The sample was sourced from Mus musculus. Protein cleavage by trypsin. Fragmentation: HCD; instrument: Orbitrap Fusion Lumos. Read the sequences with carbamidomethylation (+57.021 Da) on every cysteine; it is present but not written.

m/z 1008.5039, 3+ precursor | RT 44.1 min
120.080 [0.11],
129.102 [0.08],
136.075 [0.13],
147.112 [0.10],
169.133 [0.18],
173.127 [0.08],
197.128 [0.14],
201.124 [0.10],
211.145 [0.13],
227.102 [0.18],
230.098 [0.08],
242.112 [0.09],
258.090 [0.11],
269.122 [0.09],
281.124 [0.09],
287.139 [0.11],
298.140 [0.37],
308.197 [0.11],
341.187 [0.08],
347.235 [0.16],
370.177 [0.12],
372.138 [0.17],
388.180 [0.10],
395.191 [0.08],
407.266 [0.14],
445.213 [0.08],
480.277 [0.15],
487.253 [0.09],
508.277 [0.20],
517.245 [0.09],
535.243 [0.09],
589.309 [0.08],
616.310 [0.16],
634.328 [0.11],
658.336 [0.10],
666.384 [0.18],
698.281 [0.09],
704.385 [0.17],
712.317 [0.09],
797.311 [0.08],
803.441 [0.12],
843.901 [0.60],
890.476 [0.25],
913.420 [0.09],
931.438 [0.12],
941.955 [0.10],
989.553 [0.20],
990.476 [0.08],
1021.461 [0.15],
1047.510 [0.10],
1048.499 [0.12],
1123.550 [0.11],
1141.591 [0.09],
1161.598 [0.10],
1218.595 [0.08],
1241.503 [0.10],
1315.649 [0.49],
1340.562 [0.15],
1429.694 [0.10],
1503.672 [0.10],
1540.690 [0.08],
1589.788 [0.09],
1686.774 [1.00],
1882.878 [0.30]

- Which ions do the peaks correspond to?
  imm. F = 120.080, y1-H2O+ = 129.102, imm. Y = 136.075, y1+ = 147.112, internal-PV-CO = 169.133, a2+ = 173.127, internal-PV = 197.128, b2+ = 201.124, internal-PL = 211.145, internal-PE = 227.102, internal-PC-CO = 230.098, internal-PC = 258.090, internal-PEA = 298.140, internal-PLP = 308.197, b4-H2O+ = 341.187, y3+ = 347.235, internal-TGTQ = 388.180, internal-PEAP = 395.191, internal-PLPV = 407.266, b5+ = 487.253, internal-PEAPL = 508.277, b6-H2O+ = 616.310, b6+ = 634.328, y12++ = 658.336, y6+ = 666.384, y7+ = 803.441, y15++ = 843.901, y8+ = 890.476, b9+ = 931.438, y17++ = 941.955, y9+ = 989.553, b11+ = 1141.591, y11+ = 1218.595, y12+ = 1315.649, y13+ = 1429.694, y15+ = 1686.774, y17+ = 1882.878

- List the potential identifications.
  VTGTQFPEAPLPVPCNPNDVSHGYVTVK
Match probability: 99%
Runners-up: none

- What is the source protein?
  Bifunctional epoxide hydrolase 2 (Ephx2, P34914), residues 216 to 243.

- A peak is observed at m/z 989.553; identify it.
  Assignment for m/z 989.553: y9+, i.e. the last 9 residues (VSHGYVTVK), charge 1+.

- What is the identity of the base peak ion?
  Peak at m/z 1686.774, assigned y15+: the last 15 residues (PCNPNDVSHGYVTVK), charge 1+.

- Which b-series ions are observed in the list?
  b2, b5, b6, b9 and b11.